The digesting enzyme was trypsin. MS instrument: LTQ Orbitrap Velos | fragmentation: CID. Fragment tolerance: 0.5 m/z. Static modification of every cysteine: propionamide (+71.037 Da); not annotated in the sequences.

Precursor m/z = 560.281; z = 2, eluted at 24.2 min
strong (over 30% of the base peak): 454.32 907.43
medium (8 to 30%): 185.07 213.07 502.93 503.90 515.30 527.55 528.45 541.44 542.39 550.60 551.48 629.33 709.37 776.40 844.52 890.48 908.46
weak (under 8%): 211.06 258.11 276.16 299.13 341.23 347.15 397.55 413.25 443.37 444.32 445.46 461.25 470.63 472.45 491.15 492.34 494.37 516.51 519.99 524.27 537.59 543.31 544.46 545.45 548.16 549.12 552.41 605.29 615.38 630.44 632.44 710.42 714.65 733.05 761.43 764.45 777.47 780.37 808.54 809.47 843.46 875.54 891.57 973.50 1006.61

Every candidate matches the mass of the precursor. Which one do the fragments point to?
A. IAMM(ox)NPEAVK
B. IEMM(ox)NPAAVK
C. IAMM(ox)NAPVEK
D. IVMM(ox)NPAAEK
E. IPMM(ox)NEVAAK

Answer: D
For the b and y ions, the match counts are 5 for A, 3 for B, 8 for C, 15 for D and 4 for E.

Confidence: fairly high, 95%
Fragment ions: {"185.07": "a2", "213.07": "b2", "276.16": "y2", "347.15": "y3", "454.32": "y8++", "515.30": "y5", "551.48": "p-H2O++", "605.29": "b5", "629.33": "y6", "630.44": "y6 iso1", "776.40": "y7", "777.47": "y7 iso1", "844.52": "b8", "890.48": "y8-NH3", "891.57": "y8-NH3 iso1", "907.43": "y8", "908.46": "y8 iso1", "973.50": "b9", "1006.61": "y9"}